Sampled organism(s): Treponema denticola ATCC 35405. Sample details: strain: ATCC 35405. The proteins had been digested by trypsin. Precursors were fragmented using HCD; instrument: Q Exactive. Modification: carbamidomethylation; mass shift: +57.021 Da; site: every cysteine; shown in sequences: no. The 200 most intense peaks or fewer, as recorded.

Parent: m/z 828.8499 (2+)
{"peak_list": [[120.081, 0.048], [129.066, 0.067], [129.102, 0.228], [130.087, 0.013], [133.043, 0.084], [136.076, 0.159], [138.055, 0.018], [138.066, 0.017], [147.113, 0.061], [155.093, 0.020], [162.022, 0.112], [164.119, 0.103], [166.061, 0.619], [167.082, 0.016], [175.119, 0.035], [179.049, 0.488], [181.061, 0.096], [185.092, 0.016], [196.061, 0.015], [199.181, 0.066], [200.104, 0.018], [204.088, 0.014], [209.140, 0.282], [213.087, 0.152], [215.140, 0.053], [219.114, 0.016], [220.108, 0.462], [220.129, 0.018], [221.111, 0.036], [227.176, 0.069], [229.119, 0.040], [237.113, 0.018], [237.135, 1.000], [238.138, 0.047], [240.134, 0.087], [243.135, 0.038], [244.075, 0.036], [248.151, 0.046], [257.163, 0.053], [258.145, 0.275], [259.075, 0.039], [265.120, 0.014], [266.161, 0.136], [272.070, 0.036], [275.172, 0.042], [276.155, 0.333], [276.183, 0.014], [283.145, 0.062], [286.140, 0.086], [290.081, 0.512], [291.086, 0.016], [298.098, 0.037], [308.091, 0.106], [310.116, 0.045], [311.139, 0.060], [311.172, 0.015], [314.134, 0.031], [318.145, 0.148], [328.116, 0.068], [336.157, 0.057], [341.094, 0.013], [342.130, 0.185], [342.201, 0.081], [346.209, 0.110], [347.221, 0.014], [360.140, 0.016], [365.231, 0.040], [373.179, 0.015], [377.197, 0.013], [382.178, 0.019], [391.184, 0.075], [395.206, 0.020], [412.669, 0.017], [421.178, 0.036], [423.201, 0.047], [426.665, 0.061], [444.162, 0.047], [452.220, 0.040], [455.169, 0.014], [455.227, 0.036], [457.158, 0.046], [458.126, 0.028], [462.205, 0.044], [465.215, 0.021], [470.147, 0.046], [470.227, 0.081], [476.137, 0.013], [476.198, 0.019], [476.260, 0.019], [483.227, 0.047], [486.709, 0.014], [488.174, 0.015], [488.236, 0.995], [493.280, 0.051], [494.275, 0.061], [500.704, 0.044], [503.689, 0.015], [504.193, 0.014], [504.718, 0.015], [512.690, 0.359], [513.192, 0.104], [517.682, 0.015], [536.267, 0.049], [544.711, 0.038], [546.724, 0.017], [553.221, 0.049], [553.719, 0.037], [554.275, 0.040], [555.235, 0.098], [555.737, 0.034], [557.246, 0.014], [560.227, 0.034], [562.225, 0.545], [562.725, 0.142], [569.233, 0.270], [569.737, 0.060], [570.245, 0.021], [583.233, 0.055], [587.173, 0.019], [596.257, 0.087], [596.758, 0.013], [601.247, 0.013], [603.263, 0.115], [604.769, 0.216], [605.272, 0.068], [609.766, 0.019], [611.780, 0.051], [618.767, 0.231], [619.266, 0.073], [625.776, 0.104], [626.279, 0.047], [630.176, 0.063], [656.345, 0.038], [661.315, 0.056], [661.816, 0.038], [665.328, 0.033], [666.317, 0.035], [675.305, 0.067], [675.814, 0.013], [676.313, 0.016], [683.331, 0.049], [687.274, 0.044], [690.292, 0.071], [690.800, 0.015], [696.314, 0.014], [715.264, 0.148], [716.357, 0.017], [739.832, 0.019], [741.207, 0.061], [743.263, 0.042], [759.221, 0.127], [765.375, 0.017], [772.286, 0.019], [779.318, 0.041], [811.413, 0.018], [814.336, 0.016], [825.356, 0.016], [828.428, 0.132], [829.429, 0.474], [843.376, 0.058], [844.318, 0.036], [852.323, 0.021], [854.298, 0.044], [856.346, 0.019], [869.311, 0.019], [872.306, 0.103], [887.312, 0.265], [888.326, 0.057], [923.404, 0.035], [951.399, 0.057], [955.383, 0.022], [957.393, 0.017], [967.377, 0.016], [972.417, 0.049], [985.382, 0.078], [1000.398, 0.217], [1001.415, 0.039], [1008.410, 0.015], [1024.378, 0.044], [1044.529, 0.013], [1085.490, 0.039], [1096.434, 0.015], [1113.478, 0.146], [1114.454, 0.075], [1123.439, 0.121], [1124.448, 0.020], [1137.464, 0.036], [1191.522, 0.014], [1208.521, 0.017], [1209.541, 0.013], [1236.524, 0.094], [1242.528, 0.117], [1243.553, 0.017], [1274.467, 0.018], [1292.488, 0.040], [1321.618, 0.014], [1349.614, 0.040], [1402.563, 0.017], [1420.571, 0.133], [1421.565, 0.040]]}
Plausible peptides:
1. VHKECCHGDLLEC: 99%
PTMs: only the fixed ones | Molecular formula: C66H105N21O23S3 | Calculated monoisotopic mass: 1655.6854 Da | Backbone bonds with an ion: 11 of 12 | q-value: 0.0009 | Protein match: Albumin (ALB, P02769) | Residues: 264-276 | Organism: Bos taurus | Precursor neutral mass: 1655.685 Da | Termini: one end was not made by the enzyme | Order taken from the database: none
Assigned peaks: [(133.043, "Imm-C(cam)"), (179.049, "y1"), (209.140, "a2"), (237.135, "b2"), (238.138, "b2 isotope"), (286.140, "int GDL"), (290.081, "y2-H2O"), (291.086, "y2-H2O isotope"), (308.091, "y2"), (310.116, "int HGD"), (342.201, "int DLL"), (347.221, "b3-H2O"), (365.231, "b3"), (377.197, "int HKE-H2O"), (395.206, "int HKE"), (421.178, "y3"), (423.201, "int HGDL"), (458.126, "int CCH"), (470.147, "int CHGD"), (476.198, "b7++"), (476.260, "b4-H2O"), (494.275, "b4"), (504.718, "b8++"), (553.221, "b9-H2O++"), (553.719, "b9-H2O++ isotope"), (555.235, "int HKEC"), (562.225, "b9++"), (562.725, "b9++ isotope"), (587.173, "int ECCH"), (609.766, "b10-H2O++"), (618.767, "b10++"), (619.266, "b10++ isotope"), (675.305, "b11++"), (739.832, "b12++"), (779.318, "y12++"), (814.336, "b6"), (825.356, "y7-H2O"), (843.376, "y7"), (923.404, "a7"), (951.399, "b7"), (985.382, "y8-H2O"), (1008.410, "b8"), (1123.439, "b9"), (1124.448, "b9 isotope"), (1236.524, "b10"), (1274.467, "y10-H2O"), (1292.488, "y10"), (1321.618, "a11"), (1349.614, "b11"), (1402.563, "y11-H2O"), (1420.571, "y11"), (1421.565, "y11 isotope")]